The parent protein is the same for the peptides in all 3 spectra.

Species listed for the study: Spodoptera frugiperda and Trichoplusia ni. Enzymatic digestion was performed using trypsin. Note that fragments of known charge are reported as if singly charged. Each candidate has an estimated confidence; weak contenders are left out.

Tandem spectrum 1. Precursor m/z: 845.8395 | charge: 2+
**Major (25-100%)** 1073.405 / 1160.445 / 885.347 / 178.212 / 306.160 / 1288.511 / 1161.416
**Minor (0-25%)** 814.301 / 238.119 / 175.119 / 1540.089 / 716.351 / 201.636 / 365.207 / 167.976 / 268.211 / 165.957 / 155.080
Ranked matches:
1. ATTEQSGMAMMMDMR, probability 99%
Interpreted peaks: 155.080 b2-18 | 175.119 y1 | 306.160 y2 | 814.301 y6 | 885.347 y7 | 1073.405 y9 | 1160.445 y10 | 1288.511 y11

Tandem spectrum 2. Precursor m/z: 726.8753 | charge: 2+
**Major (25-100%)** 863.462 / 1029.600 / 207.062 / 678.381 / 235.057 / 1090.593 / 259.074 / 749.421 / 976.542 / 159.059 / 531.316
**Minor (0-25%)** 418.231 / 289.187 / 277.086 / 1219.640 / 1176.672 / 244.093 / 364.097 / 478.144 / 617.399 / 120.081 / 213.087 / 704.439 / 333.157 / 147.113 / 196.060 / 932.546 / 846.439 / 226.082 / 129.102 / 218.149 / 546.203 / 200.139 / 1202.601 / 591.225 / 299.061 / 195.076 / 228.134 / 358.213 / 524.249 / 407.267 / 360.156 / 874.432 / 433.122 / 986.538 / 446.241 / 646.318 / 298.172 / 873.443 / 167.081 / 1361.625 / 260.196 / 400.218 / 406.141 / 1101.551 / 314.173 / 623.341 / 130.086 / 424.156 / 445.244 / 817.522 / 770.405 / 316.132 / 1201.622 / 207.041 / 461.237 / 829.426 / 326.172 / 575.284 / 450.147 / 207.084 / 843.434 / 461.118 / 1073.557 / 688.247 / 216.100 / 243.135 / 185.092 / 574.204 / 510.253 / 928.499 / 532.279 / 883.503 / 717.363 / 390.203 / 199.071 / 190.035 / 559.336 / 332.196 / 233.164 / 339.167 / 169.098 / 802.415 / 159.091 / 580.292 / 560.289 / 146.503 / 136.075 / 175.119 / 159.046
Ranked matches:
1. EM(ox)FPDISPIFIK, probability 99%
Interpreted peaks: 120.081 imm. F | 129.102 y1-18 | 130.086 y1-17 | 147.113 y1 | 213.087 b2-64 | 259.074 b2-18 | 260.196 y2 | 277.086 b2 | 326.172 PDI internal | 358.213 PIF internal | 360.156 b3-64 | 406.141 b3-18 | 407.267 y3 | 424.156 b3 | 445.244 SPIF internal | 617.399 y5 | 623.341 PDISPI internal | 704.439 y6 | 817.522 y7 | 932.546 y8 | 1029.600 y9 | 1176.672 y10

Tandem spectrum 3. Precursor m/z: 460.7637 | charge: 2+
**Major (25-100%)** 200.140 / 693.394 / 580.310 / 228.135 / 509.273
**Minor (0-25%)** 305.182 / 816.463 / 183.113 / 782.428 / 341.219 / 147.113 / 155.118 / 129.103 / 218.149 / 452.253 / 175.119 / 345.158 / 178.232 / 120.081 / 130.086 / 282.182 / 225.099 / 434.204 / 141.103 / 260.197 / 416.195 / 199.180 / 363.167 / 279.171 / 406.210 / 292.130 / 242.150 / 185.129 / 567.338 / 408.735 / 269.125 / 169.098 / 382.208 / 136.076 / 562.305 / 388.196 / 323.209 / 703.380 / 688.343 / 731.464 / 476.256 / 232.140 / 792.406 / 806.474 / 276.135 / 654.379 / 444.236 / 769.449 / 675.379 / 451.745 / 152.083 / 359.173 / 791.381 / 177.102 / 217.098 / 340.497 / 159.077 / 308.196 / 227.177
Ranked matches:
1. NLIAGFSAK, probability 99%
Interpreted peaks: 120.081 imm. F | 129.103 y1-18 | 130.086 y1-17 | 147.113 y1 | 159.077 SA internal | 185.129 IA internal | 199.180 LI-28 internal | 200.140 a2 | 218.149 y2 | 227.177 LI internal | 228.135 b2 | 242.150 IAG internal | 276.135 AGF internal | 292.130 GFS internal | 305.182 y3 | 323.209 b3-18 | 341.219 b3 | 363.167 AGFS internal | 452.253 y4 | 509.273 y5 | 580.310 y6 | 675.379 y7-18 | 693.394 y7 | 703.380 b7 | 806.474 y8

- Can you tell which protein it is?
  SWI/SNF-related matrix-associated actin-dependent regulator of chromatin subfamily A containing DEAD/H box 1 homolog (LOC113501741, A0A7E5WDG9, Trichoplusia ni).

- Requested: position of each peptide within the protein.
  EMFPDISPIFIK (104-115), NLIAGFSAK (607-615), ATTEQSGMAMMMDMR (621-635).

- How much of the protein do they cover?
  36 of 885 residues (4%).